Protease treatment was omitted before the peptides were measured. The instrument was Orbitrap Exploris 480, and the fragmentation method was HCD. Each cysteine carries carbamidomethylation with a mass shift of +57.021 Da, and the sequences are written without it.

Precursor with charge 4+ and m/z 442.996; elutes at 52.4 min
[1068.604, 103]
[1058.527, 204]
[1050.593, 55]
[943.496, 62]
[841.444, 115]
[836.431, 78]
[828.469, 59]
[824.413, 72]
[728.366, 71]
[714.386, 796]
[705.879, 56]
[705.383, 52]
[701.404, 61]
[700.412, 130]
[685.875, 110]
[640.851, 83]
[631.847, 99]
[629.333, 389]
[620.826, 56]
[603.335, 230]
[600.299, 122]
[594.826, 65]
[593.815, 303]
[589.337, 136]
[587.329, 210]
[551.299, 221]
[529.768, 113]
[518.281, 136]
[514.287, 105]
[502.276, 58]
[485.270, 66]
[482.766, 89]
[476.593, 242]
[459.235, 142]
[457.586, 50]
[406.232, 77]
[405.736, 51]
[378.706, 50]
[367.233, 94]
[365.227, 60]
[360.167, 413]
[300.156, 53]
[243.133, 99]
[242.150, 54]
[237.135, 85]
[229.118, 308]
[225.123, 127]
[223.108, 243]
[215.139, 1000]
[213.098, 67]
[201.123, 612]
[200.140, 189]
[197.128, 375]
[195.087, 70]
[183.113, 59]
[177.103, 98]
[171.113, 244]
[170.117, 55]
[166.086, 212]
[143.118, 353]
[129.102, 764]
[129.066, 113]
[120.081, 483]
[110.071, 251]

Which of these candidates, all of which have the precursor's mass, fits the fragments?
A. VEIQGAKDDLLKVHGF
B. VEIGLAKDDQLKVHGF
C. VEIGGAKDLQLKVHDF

Candidate B: VEIGLAKDDQLKVHGF.

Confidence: near certain, 99%
Peak annotations:
| m/z | ion |
|---|---|
| 110.071 | H immonium |
| 120.081 | F immonium |
| 143.118 | IG-28 internal |
| 166.086 | y1 |
| 171.113 | IG internal |
| 195.087 | HG internal |
| 200.140 | AK internal |
| 201.123 | a2 |
| 215.139 | EI-28 internal |
| 223.108 | y2 |
| 225.123 | EI-18 internal |
| 229.118 | b2 |
| 237.135 | VH internal |
| 242.150 | QL internal |
| 243.133 | EI internal |
| 300.156 | EIG internal |
| 360.167 | y3 |
| 365.227 | KVH internal |
| 457.586 | y12^3 |
| 459.235 | y4 |
| 476.593 | y13^3 |
| 485.270 | DQLK internal |
| 514.287 | y14^3 |
| 529.768 | y9^2 |
| 587.329 | y5 |
| 593.815 | y10^2 |
| 620.826 | y11-17^2 |
| 629.333 | y11^2 |
| 685.875 | y12^2 |
| 700.412 | y6 |
| 705.383 | y13-18^2 |
| 705.879 | y13-17^2 |
| 714.386 | y13^2 |
| 828.469 | y7 |
| 943.496 | y8 |
| 1058.527 | y9 |